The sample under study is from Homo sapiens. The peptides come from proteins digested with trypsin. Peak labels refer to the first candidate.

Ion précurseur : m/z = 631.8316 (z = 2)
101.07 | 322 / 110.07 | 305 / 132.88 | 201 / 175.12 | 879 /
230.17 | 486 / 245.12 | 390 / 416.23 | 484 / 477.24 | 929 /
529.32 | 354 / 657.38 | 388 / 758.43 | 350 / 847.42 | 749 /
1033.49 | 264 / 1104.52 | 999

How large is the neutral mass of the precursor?
M = (m/z − 1.00728) × 2 = 1261.649 Da.

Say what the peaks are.
imm(Q): 101.07
y1: 175.12
cleaved tag: 230.17
y2-NH3: 245.12
b2: 416.23
y4: 477.24
b3: 529.32
b4: 657.38
y7: 847.42

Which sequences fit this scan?
- [TMT6plex]-GELQESQSR | 99%